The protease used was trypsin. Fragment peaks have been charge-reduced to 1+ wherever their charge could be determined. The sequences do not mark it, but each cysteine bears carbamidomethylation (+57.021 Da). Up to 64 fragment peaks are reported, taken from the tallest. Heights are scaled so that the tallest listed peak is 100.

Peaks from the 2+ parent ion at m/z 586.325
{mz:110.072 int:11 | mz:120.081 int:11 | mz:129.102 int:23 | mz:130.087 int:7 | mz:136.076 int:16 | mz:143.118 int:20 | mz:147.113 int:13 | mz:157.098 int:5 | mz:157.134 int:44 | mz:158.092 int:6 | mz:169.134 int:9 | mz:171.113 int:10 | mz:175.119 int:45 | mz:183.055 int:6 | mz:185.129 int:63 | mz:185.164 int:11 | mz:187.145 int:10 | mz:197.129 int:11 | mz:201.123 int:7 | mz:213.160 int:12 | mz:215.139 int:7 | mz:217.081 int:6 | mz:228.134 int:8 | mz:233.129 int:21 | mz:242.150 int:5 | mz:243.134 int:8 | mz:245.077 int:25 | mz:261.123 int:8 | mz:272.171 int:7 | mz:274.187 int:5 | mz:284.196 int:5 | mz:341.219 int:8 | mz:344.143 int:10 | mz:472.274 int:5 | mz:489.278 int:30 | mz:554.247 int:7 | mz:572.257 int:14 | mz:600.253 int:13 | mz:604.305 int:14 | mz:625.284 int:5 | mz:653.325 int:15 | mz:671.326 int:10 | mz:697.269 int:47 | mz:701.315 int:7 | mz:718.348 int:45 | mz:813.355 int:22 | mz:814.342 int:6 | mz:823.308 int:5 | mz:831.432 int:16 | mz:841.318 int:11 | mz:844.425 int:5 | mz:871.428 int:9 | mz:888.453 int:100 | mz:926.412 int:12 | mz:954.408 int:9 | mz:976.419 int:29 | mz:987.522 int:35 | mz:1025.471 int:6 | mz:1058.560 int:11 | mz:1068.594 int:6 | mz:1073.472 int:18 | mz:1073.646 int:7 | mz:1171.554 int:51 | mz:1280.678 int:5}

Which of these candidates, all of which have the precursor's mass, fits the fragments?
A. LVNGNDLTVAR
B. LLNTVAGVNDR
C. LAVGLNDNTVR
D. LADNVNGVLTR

C; LAVGLNDNTVR. Totals of matched b and y ions: 3 for A, 4 for B, 12 for C and 4 for D.

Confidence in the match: confident
Assigned peaks: 175.119 y1+, 274.187 y2+, 489.278 y4+, 604.305 y5+, 718.348 y6+, 831.432 y7+, 888.453 y8+, 987.522 y9+, 1058.560 y10+, 185.129 b2+, 284.196 b3+, 341.219 b4+, 158.092 y1-NH3+, 701.315 y6-NH3+, 871.428 y8-NH3+, 157.134 a2+, 129.102 internal-VG-CO, 143.118 internal-AV-CO, 157.098 internal-VG, 171.113 internal-AV, 201.123 internal-TV, 228.134 internal-LN